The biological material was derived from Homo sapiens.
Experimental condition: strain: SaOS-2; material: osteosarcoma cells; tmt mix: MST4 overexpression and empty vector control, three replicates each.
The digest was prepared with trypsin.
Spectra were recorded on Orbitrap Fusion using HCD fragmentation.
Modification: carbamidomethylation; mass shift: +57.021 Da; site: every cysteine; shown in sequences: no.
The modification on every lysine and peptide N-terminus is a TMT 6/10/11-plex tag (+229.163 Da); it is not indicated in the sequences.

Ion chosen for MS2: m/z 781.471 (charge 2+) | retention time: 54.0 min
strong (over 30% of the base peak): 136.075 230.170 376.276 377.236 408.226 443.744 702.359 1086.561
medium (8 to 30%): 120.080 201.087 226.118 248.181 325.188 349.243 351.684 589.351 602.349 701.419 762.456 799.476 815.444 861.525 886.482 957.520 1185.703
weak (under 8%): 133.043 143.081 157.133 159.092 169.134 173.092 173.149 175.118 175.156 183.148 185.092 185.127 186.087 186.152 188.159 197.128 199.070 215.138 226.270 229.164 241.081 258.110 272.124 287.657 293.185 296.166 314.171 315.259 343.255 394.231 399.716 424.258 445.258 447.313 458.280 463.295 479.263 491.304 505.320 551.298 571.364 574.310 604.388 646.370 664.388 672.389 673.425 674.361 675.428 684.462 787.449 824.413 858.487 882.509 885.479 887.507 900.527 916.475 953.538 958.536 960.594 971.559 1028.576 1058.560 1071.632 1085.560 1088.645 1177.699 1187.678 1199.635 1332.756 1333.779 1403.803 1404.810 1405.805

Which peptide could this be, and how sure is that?
FPQVVSALDK, probability 99%

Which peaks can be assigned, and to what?
ion	m/z
y1	376.276
y2	491.304
y3	604.388
y4	675.428
y5	762.456
y6	861.525
y7	960.594
y8	1088.645
y9	1185.703
b1	377.236
b3	602.349
b4	701.419
b8	1071.632
a1	349.243
a4	673.425
int(PQV)	325.188
int(PQVV)	424.258
imm(F)	120.080
cleaved tag	230.170

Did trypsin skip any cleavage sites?
No.